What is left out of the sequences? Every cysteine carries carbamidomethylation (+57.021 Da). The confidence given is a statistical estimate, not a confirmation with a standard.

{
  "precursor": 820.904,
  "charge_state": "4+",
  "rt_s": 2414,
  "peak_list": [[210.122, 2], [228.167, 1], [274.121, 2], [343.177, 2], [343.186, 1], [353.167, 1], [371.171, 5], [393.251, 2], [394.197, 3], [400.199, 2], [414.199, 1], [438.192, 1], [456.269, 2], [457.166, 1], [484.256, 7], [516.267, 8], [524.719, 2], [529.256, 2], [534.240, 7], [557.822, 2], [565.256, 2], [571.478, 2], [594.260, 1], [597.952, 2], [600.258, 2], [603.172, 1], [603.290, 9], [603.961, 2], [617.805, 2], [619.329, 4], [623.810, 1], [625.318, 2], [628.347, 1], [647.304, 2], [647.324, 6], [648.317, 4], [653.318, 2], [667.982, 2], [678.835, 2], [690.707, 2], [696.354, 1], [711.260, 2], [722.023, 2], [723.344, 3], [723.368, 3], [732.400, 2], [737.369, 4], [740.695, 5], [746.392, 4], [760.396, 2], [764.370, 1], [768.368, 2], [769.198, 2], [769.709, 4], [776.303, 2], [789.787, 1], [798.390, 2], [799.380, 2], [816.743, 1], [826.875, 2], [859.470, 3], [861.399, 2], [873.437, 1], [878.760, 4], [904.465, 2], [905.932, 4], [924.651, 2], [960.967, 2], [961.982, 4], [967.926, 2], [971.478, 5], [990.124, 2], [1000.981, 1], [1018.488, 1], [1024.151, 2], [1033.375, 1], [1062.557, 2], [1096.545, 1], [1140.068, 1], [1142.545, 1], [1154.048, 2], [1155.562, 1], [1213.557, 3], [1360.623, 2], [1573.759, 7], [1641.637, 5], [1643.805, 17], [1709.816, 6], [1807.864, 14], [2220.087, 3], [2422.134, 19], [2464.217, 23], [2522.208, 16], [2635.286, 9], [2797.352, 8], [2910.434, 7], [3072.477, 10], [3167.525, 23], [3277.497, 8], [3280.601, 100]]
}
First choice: LPCLYLVDSGGANLPHQAEVFPDRDHFGR
ID confidence: 99%
Backbone bonds with an ion: 16 of 28; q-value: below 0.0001; Source protein: Methylcrotonyl-CoA carboxylase carboxyl transferase subunit (CCNA_02252, A0A0H3CBL1); Position in protein: 137-165; Protein's organism: Caulobacter vibrioides
Peak assignments: a3 at 343.177, b3-H2O at 353.167, b3 at 371.171, y6 2+ at 394.197, b4 at 484.256, y4 at 516.267, int(PCLY) at 534.240, y9-NH3 2+ at 565.256, y15 3+ at 603.290, a5 at 619.329, b5 at 647.324, y11-H2O 2+ at 678.835, y12 2+ at 723.344, y20 3+ at 740.695, int(PCLYLV) at 746.392, b6 at 760.396, y27 4+ at 768.368, y21 3+ at 769.709, b7 at 859.470, y24 3+ at 878.760, y16 2+ at 960.967, b19 2+ at 1018.488, y27 3+ at 1024.151, y21 2+ at 1154.048, y13 at 1573.759, y15 at 1807.864, y20 at 2220.087, y22 at 2422.134, y25 at 2797.352, y26 at 2910.434, y28 at 3167.525, precursor at 3280.601

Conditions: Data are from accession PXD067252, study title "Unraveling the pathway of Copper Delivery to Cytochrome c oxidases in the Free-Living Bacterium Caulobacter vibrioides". Organism: Caulobacter vibrioides NA1000. The sample: strain: NA1000; material: whole cells. Enzyme: trypsin. Source instrument: timsTOF Pro.